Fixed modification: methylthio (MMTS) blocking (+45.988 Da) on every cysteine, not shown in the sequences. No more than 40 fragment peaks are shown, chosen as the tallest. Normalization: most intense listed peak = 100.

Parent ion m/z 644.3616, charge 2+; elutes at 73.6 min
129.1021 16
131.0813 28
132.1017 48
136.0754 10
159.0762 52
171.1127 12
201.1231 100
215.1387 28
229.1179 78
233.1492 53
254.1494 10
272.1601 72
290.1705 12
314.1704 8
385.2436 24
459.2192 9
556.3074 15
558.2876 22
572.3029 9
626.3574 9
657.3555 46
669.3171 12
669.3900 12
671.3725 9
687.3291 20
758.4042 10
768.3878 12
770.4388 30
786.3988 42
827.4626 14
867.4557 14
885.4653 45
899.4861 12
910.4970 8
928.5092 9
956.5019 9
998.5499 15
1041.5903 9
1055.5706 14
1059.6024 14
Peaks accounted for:
132.1017  y(1) +L
233.1492  y(2) +T
290.1705  y(3) +G
1059.6024  y(11)
229.1179  b(2) +VE
572.3029  b(6)
687.3291  b(7) +D
786.3988  b(8) +V
885.4653  b(9) +V
998.5499  b(10) +L
1055.5706  b(11) +G
215.1387  y(2)-H2O
272.1601  y(3)-H2O
385.2436  y(4)-H2O
1041.5903  y(11)-H2O
669.3171  b(7)-H2O
768.3878  b(8)-H2O
867.4557  b(9)-H2O
201.1231  a(2)
758.4042  a(8)
131.0813  internal TG-CO
159.0762  internal TG
171.1127  internal LG
314.1704  internal DVV
Sequence: VETGGKDVVLGTL
Match confidence: 0.99
Calculated mass: 1286.7082 Da | Mass error: +0.4 ppm | Bonds covered: 8 of 12

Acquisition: Species: Marchantia polymorpha. Protease: trypsin. MS/MS on Orbitrap Exploris 480, fragmentation by HCD.